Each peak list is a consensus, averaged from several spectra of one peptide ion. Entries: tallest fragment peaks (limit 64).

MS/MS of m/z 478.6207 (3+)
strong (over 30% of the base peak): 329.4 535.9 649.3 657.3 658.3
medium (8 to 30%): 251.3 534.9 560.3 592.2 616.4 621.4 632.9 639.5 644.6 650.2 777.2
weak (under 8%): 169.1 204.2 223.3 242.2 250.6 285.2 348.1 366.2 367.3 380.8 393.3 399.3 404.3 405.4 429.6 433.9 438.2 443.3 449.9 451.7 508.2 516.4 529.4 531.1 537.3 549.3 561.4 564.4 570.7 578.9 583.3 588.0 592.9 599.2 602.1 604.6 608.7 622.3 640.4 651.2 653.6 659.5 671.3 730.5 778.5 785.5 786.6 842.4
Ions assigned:
- 204.2: y2
- 251.3: b2
- 329.4: y7^2
- 348.1: b3-18
- 366.2: b3
- 393.3: y8^2
- 404.3: y4
- 449.9: y9^2
- 534.9: y11^2
- 560.3: y6
- 561.4: y6 13C
- 592.2: y12^2
- 621.4: a6
- 644.6: b13^2
- 649.3: b6
- 650.2: b6 13C
- 657.3: y7
- 658.3: y7 13C
- 777.2: b7
- 785.5: y8
Sequences that fit:
#1 HIDGLLKPVGSLGK - 0.99
Modifications: none
Chemical formula: C65H112N18O18
Monoisotopic mass: 1432.8402 Da
Protein match: Nicotinate-nucleotide--dimethylbenzimidazole phosphoribosyltransferase (cobT, P36562)
Protein positions: 25-38
Residues whose order the peaks leave open: H1-I2, G4-L5, V9-G10, S11-L12

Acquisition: Sample: Escherichia coli. Fragmented using CID. Fragment tolerance: 0.5 m/z.